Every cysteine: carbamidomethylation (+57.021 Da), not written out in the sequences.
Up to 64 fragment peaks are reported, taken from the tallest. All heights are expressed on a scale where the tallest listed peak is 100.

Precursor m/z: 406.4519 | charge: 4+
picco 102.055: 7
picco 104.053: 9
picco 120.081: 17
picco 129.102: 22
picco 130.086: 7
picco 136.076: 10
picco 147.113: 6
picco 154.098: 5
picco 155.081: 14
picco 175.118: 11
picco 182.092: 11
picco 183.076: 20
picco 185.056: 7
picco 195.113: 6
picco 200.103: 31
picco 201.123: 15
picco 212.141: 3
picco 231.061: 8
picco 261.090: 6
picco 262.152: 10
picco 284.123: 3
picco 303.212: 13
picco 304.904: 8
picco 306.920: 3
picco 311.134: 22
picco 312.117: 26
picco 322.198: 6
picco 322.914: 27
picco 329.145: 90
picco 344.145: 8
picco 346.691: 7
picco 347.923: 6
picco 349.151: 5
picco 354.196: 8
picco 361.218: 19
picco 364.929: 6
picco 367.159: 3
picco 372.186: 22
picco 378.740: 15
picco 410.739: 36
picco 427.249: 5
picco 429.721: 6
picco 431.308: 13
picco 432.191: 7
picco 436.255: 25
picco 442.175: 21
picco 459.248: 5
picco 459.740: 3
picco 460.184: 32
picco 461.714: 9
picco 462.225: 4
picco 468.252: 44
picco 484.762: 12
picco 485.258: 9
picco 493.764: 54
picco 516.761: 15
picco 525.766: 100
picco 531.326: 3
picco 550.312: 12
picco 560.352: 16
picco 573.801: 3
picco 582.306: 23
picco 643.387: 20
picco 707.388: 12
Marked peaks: 147.11 -> y1 +K; 303.21 -> y2 +R; 431.31 -> y3 +K; 560.35 -> y4 +E; 707.39 -> y5 +M[Oxidation]; 354.20 -> y5²⁺; 410.74 -> y6²⁺ +L; 468.25 -> y7²⁺ +D; 525.77 -> y8²⁺ +D; 582.31 -> y9²⁺ +L; 200.10 -> b2 +QA; 329.15 -> b3 +E; 460.18 -> b4 +M; 129.10 -> y1-H2O; 130.09 -> y1-NH3; 643.39 -> y5-CH4SO; 322.20 -> y5-CH4SO²⁺; 378.74 -> y6-CH4SO²⁺; 436.26 -> y7-CH4SO²⁺; 459.25 -> y7-H2O²⁺; 459.74 -> y7-NH3²⁺; 493.76 -> y8-CH4SO²⁺; 516.76 -> y8-H2O²⁺; 550.31 -> y9-CH4SO²⁺; 573.80 -> y9-NH3²⁺; 182.09 -> b2-H2O; 183.08 -> b2-NH3; 311.13 -> b3-H2O; 312.12 -> b3-NH3; 442.18 -> b4-H2O; 432.19 -> a4; 231.06 -> internal-DD; 261.09 -> internal-EM; 344.15 -> internal-LDD; 102.06 -> imm. E; 104.05 -> imm. M
Sequences that fit:
  QAEMLDDLM[Oxidation]EKRK (99%)
Modifications: oxidation on M9 | Elemental formula: C66H115N19O24S2 | Bond coverage: 11 of 12 | Protein match: Adenylate kinase 2, mitochondrial (AK2, P54819) | Observed mass: 1621.778 Da

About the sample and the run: Organism(s): Homo sapiens. Conditions of this sample: clinical group: acute myeloid leukemia; method: Q Exactive LC-MS/MS. Proteolytic enzyme: trypsin. Fragmented by HCD.